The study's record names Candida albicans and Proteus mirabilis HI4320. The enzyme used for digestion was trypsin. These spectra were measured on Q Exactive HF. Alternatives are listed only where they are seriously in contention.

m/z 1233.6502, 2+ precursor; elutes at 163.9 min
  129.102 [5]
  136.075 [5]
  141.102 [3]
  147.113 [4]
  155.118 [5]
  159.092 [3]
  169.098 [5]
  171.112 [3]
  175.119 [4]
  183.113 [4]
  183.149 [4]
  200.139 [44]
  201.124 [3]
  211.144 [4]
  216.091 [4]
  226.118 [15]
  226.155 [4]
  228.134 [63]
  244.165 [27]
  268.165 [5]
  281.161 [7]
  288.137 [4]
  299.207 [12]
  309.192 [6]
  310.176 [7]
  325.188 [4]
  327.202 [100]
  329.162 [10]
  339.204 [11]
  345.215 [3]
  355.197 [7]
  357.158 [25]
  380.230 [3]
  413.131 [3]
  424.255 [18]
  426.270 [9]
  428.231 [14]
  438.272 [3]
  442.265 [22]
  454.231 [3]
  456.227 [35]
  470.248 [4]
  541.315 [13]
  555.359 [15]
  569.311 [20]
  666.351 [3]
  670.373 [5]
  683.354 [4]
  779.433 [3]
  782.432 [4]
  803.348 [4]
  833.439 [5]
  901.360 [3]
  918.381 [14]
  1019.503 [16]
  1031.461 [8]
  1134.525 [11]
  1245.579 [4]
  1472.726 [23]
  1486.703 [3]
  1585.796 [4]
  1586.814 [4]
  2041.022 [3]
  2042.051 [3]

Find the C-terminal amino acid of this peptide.
K, lysine.

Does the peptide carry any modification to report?
Yes, as follows: deamidation on N14.

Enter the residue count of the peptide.
Residue count: 23.

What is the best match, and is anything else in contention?
NLVVPAGMVLPLQN[Deamidated]GEYDIPTPK
Chance of being right: 0.99
Close rivals: -

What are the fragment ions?
y1-H2O at 129.102, Y immonium at 136.075, internal PA-CO at 141.102, y1 at 147.113, internal PA at 169.098, internal LP-CO at 183.149, a2 at 200.139, internal LP at 211.144, internal PAG at 226.118, y2-H2O at 226.155, b2 at 228.134, y2 at 244.165, internal VPA at 268.165, internal GMV at 288.137, a3 at 299.207, b3-H2O at 309.192, b3-NH3 at 310.176, internal VPAG at 325.188, b3 at 327.202, internal PLQ at 339.204, y3 at 345.215, internal PAGM at 357.158, y4-H2O at 424.255, b4 at 426.270, y4 at 442.265, internal PLQN[Deamidated] at 454.231, internal PAGMV at 456.227, y5 at 555.359, internal PAGMVL at 569.311, y6 at 670.373, b8 at 782.432, y7 at 833.439, y9 at 1019.503, y10 at 1134.525, y11-NH3 at 1245.579, y13 at 1472.726, y14 at 1585.796, y19 at 2041.022

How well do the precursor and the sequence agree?
Calculation gives m/z 1233.6511, hence an error of -0.7 ppm.

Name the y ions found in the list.
y1, y2, y3, y4, y5, y6, y7, y9, y10, y13, y14 and y19.

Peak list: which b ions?
b2, b3, b4 and b8.